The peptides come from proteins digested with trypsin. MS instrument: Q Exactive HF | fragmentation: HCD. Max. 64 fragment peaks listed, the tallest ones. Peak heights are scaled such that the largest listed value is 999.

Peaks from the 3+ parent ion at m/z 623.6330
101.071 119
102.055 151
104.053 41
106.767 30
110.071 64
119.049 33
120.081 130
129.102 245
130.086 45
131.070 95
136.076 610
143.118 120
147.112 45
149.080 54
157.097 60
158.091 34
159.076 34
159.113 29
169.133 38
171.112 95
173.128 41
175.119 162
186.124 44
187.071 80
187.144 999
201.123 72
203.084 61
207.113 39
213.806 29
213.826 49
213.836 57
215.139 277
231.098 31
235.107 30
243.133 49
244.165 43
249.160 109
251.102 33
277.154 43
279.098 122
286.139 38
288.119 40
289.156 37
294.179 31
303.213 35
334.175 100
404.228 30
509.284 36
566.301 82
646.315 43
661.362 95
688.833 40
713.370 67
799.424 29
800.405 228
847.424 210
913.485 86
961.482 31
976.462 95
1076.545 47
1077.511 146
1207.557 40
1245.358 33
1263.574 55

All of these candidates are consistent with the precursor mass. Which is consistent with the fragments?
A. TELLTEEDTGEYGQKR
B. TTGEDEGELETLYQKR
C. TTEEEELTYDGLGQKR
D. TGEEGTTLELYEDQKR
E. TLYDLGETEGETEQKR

Candidate E: TLYDLGETEGETEQKR. The number of matched b and y ions is 3 for A, 2 for B, 2 for C, 4 for D and 9 for E.

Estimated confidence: near certain, 99%
Peak assignments:
y1 +R: 175.119
y2 +K: 303.213
y5 +TEQ: 661.362
y7 +GE: 847.424
y8 +E: 976.462
y9 +T: 1077.511
y11 +GE: 1263.574
y12^2 +L: 688.833
b2 +TL: 215.139
y1-NH3: 158.091
a2: 187.144
internal-GE-CO: 159.076
internal-GE: 187.071
internal-ET: 231.098
internal-LY-CO: 249.160
internal-YD-CO: 251.102
internal-LY: 277.154
internal-YD: 279.098
internal-DLG: 286.139
internal-GET: 288.119
imm. Q: 101.071
imm. E: 102.055
imm. Y: 136.076
Likely co-fragmented peptide: VAYISFGPHAGK (2+), giving y1 147.112, b2 171.112, b3 334.175, y5 509.284, y6 566.301, y7 713.370, y8 800.405, y9 913.485, y10 1076.545